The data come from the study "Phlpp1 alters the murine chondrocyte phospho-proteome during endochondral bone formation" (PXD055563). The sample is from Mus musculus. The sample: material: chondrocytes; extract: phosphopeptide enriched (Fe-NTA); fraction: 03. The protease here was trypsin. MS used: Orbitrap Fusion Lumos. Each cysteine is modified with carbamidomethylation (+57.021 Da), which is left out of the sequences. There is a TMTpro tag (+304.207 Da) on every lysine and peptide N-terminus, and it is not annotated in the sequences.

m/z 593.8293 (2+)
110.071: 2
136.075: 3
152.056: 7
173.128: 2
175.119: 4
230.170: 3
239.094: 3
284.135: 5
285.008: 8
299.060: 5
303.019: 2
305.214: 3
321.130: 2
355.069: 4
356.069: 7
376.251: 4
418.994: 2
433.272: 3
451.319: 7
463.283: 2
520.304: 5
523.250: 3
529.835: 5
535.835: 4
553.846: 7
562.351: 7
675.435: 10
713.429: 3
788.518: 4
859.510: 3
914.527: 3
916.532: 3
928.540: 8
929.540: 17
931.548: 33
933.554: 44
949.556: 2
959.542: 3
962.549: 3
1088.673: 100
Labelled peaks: y1 at 175.119 | b1 at 376.251 | b2 at 463.283 | b3 at 562.351 | b4 at 675.435 | b5 at 788.518 | y7-98 at 713.429 | whole tag at 305.214
Sequence: ASVLLGS(ph)R (confidence 0.90)
PTMs: phosphorylation on S7
Formula: C42[13C]7H89N12[15N]2O17P
Matched intensity: 11%
From protein: Nuclear pore complex protein Nup93 (Nup93, Q8BJ71)
Protein positions: 60-67
Order taken from the database: G6-S7